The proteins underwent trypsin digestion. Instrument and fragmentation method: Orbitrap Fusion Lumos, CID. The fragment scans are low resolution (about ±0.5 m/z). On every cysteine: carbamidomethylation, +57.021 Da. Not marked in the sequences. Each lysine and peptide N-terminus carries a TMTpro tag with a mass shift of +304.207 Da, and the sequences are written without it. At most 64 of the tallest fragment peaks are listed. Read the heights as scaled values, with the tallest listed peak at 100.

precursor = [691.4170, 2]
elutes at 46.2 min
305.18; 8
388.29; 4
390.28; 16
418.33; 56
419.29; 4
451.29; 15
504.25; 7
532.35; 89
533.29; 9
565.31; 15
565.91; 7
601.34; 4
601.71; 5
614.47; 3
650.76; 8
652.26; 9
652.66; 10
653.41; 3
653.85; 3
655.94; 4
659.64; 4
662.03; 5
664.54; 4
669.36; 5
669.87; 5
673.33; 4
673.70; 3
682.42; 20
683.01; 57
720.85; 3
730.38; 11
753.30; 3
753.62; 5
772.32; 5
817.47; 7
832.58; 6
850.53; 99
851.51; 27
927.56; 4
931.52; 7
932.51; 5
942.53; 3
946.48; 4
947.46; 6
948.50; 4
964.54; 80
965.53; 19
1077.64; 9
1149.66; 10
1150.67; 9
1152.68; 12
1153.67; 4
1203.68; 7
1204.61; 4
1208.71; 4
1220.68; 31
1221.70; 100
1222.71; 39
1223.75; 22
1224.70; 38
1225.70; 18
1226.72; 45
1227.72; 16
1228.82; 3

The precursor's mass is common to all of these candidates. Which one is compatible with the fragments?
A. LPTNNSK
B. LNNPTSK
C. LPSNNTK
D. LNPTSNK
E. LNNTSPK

D
The number of matched b and y ions is 6 for A, 6 for B, 5 for C, 11 for D and 6 for E.

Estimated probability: 0.99
Annotated peaks: a1 (390.28), b1 (418.33), b1 13C (419.29), y1 (451.29), b2 (532.35), b2 13C (533.29), y2 (565.31), a3 (601.34), y3 (652.26), p-H2O²⁺ (682.42), b4 (730.38), b5 (817.47), y5-H2O (832.58), y5 (850.53), y5 13C (851.51), b6 (931.52), b6 13C (932.51), y6-H2O (946.48), y6-NH3 (947.46), y6-NH3 13C (948.50), y6 (964.54), y6 13C (965.53)